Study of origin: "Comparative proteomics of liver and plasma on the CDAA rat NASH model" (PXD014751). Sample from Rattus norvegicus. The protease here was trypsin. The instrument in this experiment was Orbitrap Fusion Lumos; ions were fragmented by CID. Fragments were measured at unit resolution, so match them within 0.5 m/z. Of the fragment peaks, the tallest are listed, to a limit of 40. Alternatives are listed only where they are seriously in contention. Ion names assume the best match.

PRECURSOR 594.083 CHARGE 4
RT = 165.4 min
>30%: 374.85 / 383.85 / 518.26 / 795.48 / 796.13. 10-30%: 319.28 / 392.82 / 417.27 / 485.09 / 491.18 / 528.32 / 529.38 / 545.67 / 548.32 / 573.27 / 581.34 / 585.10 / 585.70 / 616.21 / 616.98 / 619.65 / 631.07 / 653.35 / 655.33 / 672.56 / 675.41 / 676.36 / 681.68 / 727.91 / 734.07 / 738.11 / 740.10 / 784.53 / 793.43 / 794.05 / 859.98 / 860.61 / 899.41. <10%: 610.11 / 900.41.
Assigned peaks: 417.27 -> y3 +LER | 518.26 -> y4 +T | 655.33 -> y5 +H | 392.82 -> y6^2 +E | 899.41 -> y7 +D | 793.43 -> y11^2 | 528.32 -> b3 +[TMT6plex]-IAN | 675.41 -> b4 +F | 631.07 -> b7^2 +LDK[TMT6plex] | 681.68 -> b8^2 +T | 738.11 -> b9^2 +L | 795.48 -> b10^2 +D | 859.98 -> b11^2 +E | 672.56 -> b8-H2O^2 | 784.53 -> y6 or y11-H2O^2 | 900.41 -> y7 iso1
Candidates:
- [TMT6plex]-IANFLDK[TMT6plex]TLDEHTLER: 0.99
PTMs: a TMT 6/10/11-plex tag on the N-terminus and a TMT 6/10/11-plex tag on K7; Formula: C100[13C]8H175N25[15N]2O32; Calculated mass: 2372.3106 Da; Bonds covered: 10 of 15; Order taken from the database: I1-N3, D6-K7, L14-R16